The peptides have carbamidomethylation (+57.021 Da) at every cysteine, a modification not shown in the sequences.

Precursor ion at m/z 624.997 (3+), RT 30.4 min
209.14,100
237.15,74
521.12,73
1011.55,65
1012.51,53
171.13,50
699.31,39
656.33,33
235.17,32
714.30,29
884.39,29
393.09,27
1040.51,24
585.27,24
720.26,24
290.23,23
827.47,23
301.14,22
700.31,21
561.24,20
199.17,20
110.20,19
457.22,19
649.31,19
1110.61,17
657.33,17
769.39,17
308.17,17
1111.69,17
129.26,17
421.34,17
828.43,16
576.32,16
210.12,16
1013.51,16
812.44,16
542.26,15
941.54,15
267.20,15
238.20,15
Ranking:
#1 VVEHPHILDIAQQAM[+15.9949]R | 0.99
Modified residues: oxidation on M15 | Formula: C81H133N25O24S | Theoretical neutral mass: 1871.9676 Da | Source protein: Peptidase T (pepT, P65804) | Protein's organism: Escherichia coli
Identified fragments:
a2	171.13
b2	199.17
y3	393.09
y4	521.12
y5	649.31
y11^2	656.33
b6	699.31
b6 isotope	700.31
y6	720.26
b7	812.44
b9	1040.51

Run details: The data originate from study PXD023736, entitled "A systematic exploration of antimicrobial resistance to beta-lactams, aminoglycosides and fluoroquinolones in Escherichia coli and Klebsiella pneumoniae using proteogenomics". Material from Escherichia coli was analysed. Sample conditions: material: cell pellet; medium: Mueller-Hinton II broth; time: overnight culture. Digestion: trypsin. MS2 spectra: HCD, acquired on Orbitrap Fusion Lumos. Fragment masses are of low resolution, good to about 0.5 m/z.